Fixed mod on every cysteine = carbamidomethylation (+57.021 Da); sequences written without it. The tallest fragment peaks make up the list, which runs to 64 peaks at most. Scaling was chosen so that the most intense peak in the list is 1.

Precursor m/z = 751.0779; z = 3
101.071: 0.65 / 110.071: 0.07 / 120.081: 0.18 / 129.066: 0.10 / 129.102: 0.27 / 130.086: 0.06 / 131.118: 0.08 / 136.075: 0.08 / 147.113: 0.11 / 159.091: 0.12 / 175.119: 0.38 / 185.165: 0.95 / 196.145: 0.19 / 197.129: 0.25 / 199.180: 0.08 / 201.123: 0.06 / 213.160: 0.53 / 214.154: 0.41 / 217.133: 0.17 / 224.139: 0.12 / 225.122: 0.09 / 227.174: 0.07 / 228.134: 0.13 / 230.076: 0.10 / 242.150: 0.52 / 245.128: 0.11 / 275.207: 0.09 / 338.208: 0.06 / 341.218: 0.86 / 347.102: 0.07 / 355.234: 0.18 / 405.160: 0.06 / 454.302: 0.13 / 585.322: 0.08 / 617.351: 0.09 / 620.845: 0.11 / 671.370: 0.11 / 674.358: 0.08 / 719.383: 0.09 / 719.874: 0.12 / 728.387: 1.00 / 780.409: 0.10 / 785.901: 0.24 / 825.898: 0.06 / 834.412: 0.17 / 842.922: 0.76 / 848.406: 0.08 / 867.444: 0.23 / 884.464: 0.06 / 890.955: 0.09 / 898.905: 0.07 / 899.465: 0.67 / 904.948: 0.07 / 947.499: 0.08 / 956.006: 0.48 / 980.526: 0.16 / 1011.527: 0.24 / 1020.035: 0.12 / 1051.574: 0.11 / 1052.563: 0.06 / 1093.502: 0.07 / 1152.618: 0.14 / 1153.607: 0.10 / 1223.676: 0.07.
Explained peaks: 101.071 = immonium Q; 120.081 = immonium F; 136.075 = immonium Y; 175.119 = y1; 185.165 = a2; 199.180 = int(LI-CO); 201.123 = int(LS); 213.160 = b2; 214.154 = int(LQ-CO); 227.174 = int(LI); 228.134 = int(IN); 230.076 = int(ND); 242.150 = int(LQ); 341.218 = b3; 355.234 = int(LQL); 454.302 = b4; 585.322 = y10++; 617.351 = y5-NH3; 620.845 = y11++; 671.370 = y12++; 719.383 = y13-H2O++; 719.874 = y13-NH3++; 728.387 = y13++; 780.409 = y6-NH3; 785.901 = y14++; 834.412 = y15-NH3++; 842.922 = y15++; 867.444 = y7-NH3; 890.955 = y16-NH3++; 899.465 = y16++; 947.499 = y17-NH3++; 956.006 = y17++; 980.526 = y8-NH3; 1020.035 = y18++; 1051.574 = y9-NH3; 1152.618 = y10-NH3
Candidate sequences:
1) VLQLINDNTATALSYGVFRR	confident
Modified residues: none
Chemical formula: C100H163N29O30
Monoisotopic mass: 2250.2121 Da
Explained intensity: 77%
Protein match: Hypoxia up-regulated protein 1 (HYOU1, Q9Y4L1)
Protein positions: 199-218
Observed mass: 2250.212 Da

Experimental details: Species sampled: Homo sapiens. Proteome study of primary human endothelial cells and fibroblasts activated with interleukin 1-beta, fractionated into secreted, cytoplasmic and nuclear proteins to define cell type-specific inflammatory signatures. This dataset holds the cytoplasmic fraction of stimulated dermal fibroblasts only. Sample details: material: primary fibroblasts; treatment: interleukin 1-beta; extract: cytoplasmic fraction; method: Q Exactive, data-dependent, label-free. Proteins were proteolysed with trypsin. Precursors were fragmented using HCD.